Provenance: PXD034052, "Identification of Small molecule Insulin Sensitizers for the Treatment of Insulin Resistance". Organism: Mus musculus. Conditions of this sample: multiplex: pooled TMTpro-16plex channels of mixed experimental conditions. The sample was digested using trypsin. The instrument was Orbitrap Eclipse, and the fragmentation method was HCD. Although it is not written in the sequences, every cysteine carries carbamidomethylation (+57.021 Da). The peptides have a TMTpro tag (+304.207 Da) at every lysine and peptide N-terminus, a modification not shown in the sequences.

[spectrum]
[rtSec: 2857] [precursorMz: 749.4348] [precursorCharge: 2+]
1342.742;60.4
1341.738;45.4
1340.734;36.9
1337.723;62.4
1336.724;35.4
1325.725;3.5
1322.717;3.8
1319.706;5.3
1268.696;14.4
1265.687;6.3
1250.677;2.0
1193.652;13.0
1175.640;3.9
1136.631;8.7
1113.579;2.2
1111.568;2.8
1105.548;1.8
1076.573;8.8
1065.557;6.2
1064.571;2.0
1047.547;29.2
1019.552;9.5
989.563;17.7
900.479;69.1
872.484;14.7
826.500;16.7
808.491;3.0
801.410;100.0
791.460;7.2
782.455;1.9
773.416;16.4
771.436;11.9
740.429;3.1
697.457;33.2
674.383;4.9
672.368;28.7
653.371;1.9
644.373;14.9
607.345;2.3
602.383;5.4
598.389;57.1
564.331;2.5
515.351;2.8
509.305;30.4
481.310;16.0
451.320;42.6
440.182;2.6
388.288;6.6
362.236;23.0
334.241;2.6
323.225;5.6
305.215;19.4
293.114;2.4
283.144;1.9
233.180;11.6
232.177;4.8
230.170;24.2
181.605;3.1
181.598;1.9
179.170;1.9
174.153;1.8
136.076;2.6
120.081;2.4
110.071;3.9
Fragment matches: 451.320: y_1 +K | 598.389: y_2 +F | 697.457: y_3 +V | 826.500: y_4 +E | 989.563: y_5 +Y | 1136.631: y_6 +F | 362.236: b_1 +G | 509.305: b_2 +F | 672.368: b_3 +Y | 801.410: b_4 +E | 900.479: b_5 +V | 1047.547: b_6 +F | 808.491: y_4-H2O | 334.241: a_1 | 481.310: a_2 | 644.373: a_3 | 773.416: a_4 | 872.484: a_5 | 1019.552: a_6 | 740.429: prec-H2O++ | 293.114: internal-YE | 440.182: internal-FYE | 120.081: immonium F | 136.076: immonium Y | 305.215: cleaved tag
Likeliest peptide: GFYEVFK
Match probability: 99%
Modifications: only the fixed ones
Calculated monoisotopic mass: 1496.8524 Da
Cleavages seen: 6 of 6
From protein: Solute carrier family 25 member 3 (Slc25a3, Q8VEM8)
Taxon: Mus musculus
Measured neutral mass: 1496.855 Da
Stretches of unproven order: none